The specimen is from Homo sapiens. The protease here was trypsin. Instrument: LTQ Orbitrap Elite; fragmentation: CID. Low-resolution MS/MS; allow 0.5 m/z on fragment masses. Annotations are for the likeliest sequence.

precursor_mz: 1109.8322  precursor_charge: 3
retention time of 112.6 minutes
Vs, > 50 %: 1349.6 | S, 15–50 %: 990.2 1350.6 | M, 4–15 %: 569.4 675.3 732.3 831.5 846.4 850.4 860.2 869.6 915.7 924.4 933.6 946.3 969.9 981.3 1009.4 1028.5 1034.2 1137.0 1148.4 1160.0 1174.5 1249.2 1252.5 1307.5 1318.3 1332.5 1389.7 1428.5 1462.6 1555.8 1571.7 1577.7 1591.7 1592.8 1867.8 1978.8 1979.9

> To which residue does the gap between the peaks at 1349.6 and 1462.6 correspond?
They sit 113.0 apart, and that matches leucine or isoleucine (L/I) (residue mass 113.1).

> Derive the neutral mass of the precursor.
The m/z less the proton mass (1.00728), all multiplied by 3, is 3326.475 Da.

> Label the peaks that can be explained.
1349.6 → y11
1350.6 → y11 isotope
990.2 → b17++
675.3 → y11++
933.6 → b16++
1148.4 → b10
1332.5 → y11-NH3
1034.2 → y17++
846.4 → y7
1389.7 → b12
924.4 → b16-H2O++
1009.4 → y8
1160.0 → b20++
732.3 → y6
1462.6 → y12
969.9 → y16++
1978.8 → b17
1555.8 → b26++
1591.7 → y13
1571.7 → b14-H2O
831.5 → b7
1249.2 → y21++
1979.9 → b17 isotope
1428.5 → y24++
1592.8 → y13 isotope
1252.5 → y10

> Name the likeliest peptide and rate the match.
KDDIMLDEGMLQSLM(ox)ELPDQYNYGMYAK - 98%

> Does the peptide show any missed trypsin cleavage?
The peptide has 1, after K1.